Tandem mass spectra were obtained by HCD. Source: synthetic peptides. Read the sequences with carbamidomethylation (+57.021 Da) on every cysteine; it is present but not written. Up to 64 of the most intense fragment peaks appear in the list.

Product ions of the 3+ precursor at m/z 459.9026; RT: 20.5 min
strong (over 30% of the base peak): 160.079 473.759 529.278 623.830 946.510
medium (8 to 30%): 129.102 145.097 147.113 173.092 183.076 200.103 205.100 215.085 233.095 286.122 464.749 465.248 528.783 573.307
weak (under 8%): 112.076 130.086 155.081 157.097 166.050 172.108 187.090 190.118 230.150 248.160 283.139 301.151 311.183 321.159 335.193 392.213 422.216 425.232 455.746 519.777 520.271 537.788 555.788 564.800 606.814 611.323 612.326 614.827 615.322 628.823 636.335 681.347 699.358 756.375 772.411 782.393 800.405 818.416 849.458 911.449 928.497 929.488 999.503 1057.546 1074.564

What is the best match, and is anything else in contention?
MTAQPGRPFGSTK - 99%

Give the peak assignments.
{"147.11": "y1", "248.16": "y2", "335.19": "y3", "392.21": "y4", "636.34": "y6", "849.46": "y8", "425.23": "y8^2+", "946.51": "y9", "473.76": "y9^2+", "1074.56": "y10", "537.79": "y10^2+", "573.31": "y11^2+", "623.83": "y12^2+", "233.10": "b2", "129.10": "y1-18", "130.09": "y1-17", "230.15": "y2-18", "928.50": "y9-18", "929.49": "y9-17", "464.75": "y9-18^2+", "465.25": "y9-17^2+", "1057.55": "y10-17", "528.78": "y10-18^2+", "529.28": "y10-17^2+", "614.83": "y12-18^2+", "615.32": "y12-17^2+", "215.09": "b2-18", "286.12": "b3-18", "205.10": "a2", "145.10": "internal TA-28", "155.08": "internal PG", "172.11": "internal AQ-28", "173.09": "internal TA", "200.10": "internal AQ", "283.14": "internal QPG", "301.15": "internal TAQ", "311.18": "internal PGR", "612.33": "internal PGRPFG"}

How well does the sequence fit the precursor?
The mass error is -0.8 ppm, as the calculated m/z is 459.9030.

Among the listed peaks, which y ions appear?
y1, y2, y3, y4, y6, y8, y9, y10, y11 and y12.

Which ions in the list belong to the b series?
b2.

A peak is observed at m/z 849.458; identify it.
The peak at m/z 849.458 is assigned to y8, which represents the last 8 residues (GRPFGSTK), charge 1+.